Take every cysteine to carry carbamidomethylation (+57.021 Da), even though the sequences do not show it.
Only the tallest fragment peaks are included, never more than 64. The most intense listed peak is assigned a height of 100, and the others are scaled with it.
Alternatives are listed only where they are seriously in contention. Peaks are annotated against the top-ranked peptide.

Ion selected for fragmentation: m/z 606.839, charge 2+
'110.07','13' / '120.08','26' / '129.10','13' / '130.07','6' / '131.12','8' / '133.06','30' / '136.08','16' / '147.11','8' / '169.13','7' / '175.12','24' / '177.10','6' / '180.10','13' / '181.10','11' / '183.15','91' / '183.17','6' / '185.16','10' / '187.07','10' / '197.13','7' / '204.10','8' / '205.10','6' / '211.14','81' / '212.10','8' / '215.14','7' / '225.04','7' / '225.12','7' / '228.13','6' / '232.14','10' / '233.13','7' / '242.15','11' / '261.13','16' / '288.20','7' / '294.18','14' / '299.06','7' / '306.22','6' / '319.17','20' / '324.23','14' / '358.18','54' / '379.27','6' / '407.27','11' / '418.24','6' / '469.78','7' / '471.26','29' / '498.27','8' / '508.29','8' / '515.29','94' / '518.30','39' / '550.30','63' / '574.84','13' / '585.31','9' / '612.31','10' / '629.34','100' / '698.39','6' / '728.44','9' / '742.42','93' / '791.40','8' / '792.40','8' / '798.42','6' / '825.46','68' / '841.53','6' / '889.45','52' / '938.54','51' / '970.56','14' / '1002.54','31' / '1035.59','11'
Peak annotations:
175.12	y1+
232.14	y2+
319.17	y3+
418.24	y4+
515.29	y5+
629.34	y6+
742.42	y7+
889.45	y8+
1002.54	y9+
550.30	y10++
211.14	b2+
324.23	b3+
471.26	b4+
698.39	b6+
498.27	y5-NH3+
612.31	y6-NH3+
825.46	y8-CH4SO+
938.54	y9-CH4SO+
1035.59	y10-CH4SO+
518.30	y10-CH4SO++
306.22	b3-H2O+
407.27	b4-CH4SO+
183.15	a2+
574.84	prec-CH4SO++
169.13	internal-PV-CO
197.13	internal-PV
212.10	internal-NP
228.13	internal-IN
233.13	internal-LM[Oxidation]-CO
261.13	internal-LM[Oxidation]
358.18	internal-PLM[Oxidation]
585.31	internal-PLM[Oxidation]IN
Peptide call: LPLM[Oxidation]INPVSGR
Probability: 0.90
PTMs: oxidation on M4
Elemental formula: C53H93N15O15S
Intensity explained: 76%
Cleavages seen: 10 of 10
Residues the ladder does not order: none

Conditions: Protein cleavage by trypsin. Acquisition: HCD on Q Exactive.